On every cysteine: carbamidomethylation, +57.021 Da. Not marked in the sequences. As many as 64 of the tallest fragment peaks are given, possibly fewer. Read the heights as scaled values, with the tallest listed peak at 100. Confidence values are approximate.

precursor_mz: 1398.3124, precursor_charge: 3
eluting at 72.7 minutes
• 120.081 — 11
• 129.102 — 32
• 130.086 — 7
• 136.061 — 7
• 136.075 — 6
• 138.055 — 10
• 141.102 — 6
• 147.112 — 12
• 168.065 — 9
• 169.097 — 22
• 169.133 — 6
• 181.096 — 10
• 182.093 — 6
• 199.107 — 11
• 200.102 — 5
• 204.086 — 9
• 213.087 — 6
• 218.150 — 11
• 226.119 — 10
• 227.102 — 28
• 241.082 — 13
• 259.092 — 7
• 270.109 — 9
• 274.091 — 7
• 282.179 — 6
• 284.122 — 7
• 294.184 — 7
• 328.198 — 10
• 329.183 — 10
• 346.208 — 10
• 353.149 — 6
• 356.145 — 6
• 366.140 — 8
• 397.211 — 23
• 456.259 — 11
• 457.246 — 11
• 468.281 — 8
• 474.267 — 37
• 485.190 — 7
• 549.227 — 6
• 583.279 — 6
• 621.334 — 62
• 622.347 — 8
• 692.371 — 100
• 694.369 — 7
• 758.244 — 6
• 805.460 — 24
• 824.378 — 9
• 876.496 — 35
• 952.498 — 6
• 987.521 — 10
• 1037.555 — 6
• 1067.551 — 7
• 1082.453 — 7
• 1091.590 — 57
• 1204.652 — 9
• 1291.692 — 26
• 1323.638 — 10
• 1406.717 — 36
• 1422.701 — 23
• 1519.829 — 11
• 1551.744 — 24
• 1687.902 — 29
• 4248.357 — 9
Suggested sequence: KLPEPEEEIEEVEVS[+79.9663]EEEGEDPALDSLSQAIAFQQAK (very strong, 99%)
PTMs: phosphorylation on S15
Formula: C177H279N42O73P
Precursor mass error: +0.1 ppm
Bonds covered: 19 of 36
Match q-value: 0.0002
Source protein: Zinc finger CCHC-type and RNA-binding motif-containing protein 1 (Zcrb1, Q9CZ96)
Protein positions: 141-177
Measured neutral mass: 4191.915 Da
Stretches of unproven order: K1-E4, P5-E6, E7-E11, V14-D21, P22-A23, S28-Q29
Peak identities:
• 120.081 — 11 <Imm-F>
• 129.102 — 32 <y1-18>
• 130.086 — 7 <y1-17>
• 136.061 — 7 <?>
• 136.075 — 6 <?>
• 138.055 — 10 <?>
• 141.102 — 6 <internal PA-28>
• 147.112 — 12 <y1>
• 168.065 — 9 <?>
• 169.097 — 22 <internal PA>
• 169.133 — 6 <?>
• 181.096 — 10 <?>
• 182.093 — 6 <?>
• 199.107 — 11 <internal PE-28>
• 200.102 — 5 <internal QA>
• 204.086 — 9 <?>
• 213.087 — 6 <internal DP>
• 218.150 — 11 <y2>
• 226.119 — 10 <?>
• 227.102 — 28 <internal PE>
• 241.082 — 13 <internal EE-18>
• 259.092 — 7 <internal EE>
• 270.109 — 9 <?>
• 274.091 — 7 <?>
• 282.179 — 6 <internal PAL>
• 284.122 — 7 <internal DPA>
• 294.184 — 7 <?>
• 328.198 — 10 <y3-18>
• 329.183 — 10 <y3-17>
• 346.208 — 10 <y3>
• 353.149 — 6 <?>
• 356.145 — 6 <internal EPE>
• 366.140 — 8 <?>
• 397.211 — 23 <internal DPAL>
• 456.259 — 11 <y4-18>
• 457.246 — 11 <y4-17>
• 468.281 — 8 <b4>
• 474.267 — 37 <y4>
• 485.190 — 7 <internal EPEE>
• 549.227 — 6 <?>
• 583.279 — 6 <?>
• 621.334 — 62 <y5>
• 622.347 — 8 <?>
• 692.371 — 100 <y6>
• 694.369 — 7 <b6>
• 758.244 — 6 <?>
• 805.460 — 24 <y7>
• 824.378 — 9 <?>
• 876.496 — 35 <y8>
• 952.498 — 6 <?>
• 987.521 — 10 <y9-17>
• 1037.555 — 6 <?>
• 1067.551 — 7 <?>
• 1082.453 — 7 <?>
• 1091.590 — 57 <y10>
• 1204.652 — 9 <y11>
• 1291.692 — 26 <y12>
• 1323.638 — 10 <b11>
• 1406.717 — 36 <y13>
• 1422.701 — 23 <b12>
• 1519.829 — 11 <y14>
• 1551.744 — 24 <b13>
• 1687.902 — 29 <y16>
• 4248.357 — 9 <?>

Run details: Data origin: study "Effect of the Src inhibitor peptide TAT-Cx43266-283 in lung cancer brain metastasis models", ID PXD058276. Species of origin: Mus musculus. The sample: extract: phosphopeptides (titanium dioxide enrichment). The peptides come from proteins digested with trypsin. Mass spectrometer used: Q Exactive.